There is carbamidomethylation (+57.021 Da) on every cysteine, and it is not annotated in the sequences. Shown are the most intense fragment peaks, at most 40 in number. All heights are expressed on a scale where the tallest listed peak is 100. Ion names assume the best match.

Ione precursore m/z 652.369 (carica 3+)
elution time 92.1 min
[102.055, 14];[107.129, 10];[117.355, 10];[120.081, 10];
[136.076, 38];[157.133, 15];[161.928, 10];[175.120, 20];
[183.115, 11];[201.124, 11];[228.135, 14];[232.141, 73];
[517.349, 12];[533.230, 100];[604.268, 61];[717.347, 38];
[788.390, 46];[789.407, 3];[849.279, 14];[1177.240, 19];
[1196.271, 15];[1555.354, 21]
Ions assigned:
  175.120 y1+ +R
  232.141 y2+ +G
  533.230 y5+ +GED
  604.268 y6+ +A
  717.347 y7+ +L
  788.390 y8+ +A
  201.124 b2+ +IS
  183.115 b2-H2O+
  228.135 IN internal
  102.055 E immonium
Candidates:
  ISEINLITGIIALAGEDGR (fairly confident)
Chemical formula: C85H147N23O29
Matched intensity: 69%
Backbone bonds with an ion: 7 of 18
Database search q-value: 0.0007
Protein match: PSP1 C-terminal domain-containing protein (HMPREF9195_01338, A0AA87NSX4)

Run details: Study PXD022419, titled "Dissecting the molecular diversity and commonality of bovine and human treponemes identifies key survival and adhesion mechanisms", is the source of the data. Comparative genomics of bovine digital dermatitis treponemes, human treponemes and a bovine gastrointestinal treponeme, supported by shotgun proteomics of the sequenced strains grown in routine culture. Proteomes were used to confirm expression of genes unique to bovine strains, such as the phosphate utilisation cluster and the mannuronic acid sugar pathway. Conditions of this sample: material: cell pellet. Proteolysis was carried out with trypsin. Instrument for these spectra: Q Exactive.